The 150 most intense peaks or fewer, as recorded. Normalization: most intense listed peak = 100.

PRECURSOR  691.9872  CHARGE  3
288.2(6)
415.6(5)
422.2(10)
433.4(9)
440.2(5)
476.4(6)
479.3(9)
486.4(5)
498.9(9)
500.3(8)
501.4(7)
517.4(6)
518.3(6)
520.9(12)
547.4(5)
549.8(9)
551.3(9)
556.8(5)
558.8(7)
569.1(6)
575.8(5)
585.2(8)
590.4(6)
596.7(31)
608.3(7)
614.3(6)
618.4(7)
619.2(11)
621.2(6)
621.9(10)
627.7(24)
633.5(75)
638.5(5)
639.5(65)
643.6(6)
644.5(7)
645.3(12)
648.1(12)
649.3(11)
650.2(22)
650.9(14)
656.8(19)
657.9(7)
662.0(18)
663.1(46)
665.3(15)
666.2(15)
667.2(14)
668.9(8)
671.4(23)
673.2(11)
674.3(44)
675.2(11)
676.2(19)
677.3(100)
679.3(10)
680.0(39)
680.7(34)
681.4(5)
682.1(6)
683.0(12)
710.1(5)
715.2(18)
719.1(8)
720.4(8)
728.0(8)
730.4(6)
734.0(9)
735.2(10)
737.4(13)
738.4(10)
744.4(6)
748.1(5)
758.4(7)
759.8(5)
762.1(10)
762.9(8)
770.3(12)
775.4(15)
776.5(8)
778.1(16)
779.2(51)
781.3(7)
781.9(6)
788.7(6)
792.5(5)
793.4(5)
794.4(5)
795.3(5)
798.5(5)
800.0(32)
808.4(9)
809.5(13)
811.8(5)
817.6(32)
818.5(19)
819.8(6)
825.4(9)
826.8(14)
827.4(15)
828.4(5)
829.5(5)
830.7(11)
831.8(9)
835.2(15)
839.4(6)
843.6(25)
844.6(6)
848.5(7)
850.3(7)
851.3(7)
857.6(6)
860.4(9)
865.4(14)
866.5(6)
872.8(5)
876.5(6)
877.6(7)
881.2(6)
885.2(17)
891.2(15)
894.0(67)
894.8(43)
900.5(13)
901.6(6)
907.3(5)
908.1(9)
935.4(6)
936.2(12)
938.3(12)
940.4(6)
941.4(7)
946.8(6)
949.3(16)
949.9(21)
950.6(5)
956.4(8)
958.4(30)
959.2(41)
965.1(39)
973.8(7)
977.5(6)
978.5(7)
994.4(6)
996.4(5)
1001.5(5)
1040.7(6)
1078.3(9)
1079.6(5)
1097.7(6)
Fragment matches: 422.2: y3; 608.3: y4; 737.4: y5; 865.4: y6; 996.4: y7; 498.9: y7++; 1097.7: y8; 650.2: y10++; 779.2: y12++; 843.6: y13++; 894.0: y14++; 958.4: y15++; 639.5: y15+++; 663.1: y16+++; 288.2: b3; 775.4: b7; 977.5: b9; 1078.3: b10; 734.0: b13++; 826.8: b14++; 900.5: b15++; 776.5: b7 M+1; 866.5: y6 M+1
Candidates, best first: {"SAETEKEMATMKEE[Carbamidomethyl]FQK": 0.25, "SAETEKEMATMKE[Carbamidomethyl]EFQK": 0.25, "SAETEKEMATMK[Carbamidomethyl]EEFQK": 0.20}
Neutral mass: 2072.940 Da

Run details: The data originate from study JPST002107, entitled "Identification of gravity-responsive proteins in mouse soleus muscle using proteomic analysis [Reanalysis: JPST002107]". The sample was prepared from Mus musculus. Soleus muscle proteins, apparently split into soluble and insoluble fractions, tryptic digestion, LC-MS/MS data-dependent acquisition on LTQ Orbitrap Elite; Mascot search against UniProt, 1% FDR; label-free quantification in Progenesis. The enzyme used for digestion was trypsin. Measured on LTQ Orbitrap Elite (CID). Fragment masses are of low resolution, good to about 0.5 m/z.